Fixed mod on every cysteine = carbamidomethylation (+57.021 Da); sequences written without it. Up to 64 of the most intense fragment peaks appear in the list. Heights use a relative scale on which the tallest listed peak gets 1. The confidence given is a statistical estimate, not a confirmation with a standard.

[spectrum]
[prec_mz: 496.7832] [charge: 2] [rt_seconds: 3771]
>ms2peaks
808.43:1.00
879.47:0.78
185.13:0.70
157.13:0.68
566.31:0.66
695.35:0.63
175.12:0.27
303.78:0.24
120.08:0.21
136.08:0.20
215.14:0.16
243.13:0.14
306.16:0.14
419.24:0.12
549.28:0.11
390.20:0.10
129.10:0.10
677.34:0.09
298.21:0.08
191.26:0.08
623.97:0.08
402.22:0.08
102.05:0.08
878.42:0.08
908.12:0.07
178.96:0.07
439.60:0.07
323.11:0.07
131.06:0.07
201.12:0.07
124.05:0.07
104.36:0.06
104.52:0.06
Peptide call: IALEFLMR (prob. 0.99)
Modifications: none | Error: -0.6 ppm | Explained intensity: 81% | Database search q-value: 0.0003 | Observed mass: 991.552 Da | Stretches of unproven order: none
Peak identities: y_1 at 175.12, y_2 at 306.16, y_3 at 419.24, y_4 at 566.31, y_5 at 695.35, y_6 at 808.43, y_7 at 879.47, b_2 at 185.13, b_3 at 298.21, y_3-NH3 at 402.22, y_4-NH3 at 549.28, y_5-H2O at 677.34, a_2 at 157.13, int LE-CO at 215.14, int LE at 243.13, int LEF at 390.20, imm(E) at 102.05, imm(F) at 120.08

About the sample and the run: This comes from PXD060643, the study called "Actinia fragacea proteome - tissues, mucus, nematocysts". The sample was taken from Actinia fragacea. Recorded for this sample: extract: SDT buffer protein extract, trypsin digest. Protein digestion was performed with trypsin. MS instrument: Q Exactive HF | fragmentation: HCD.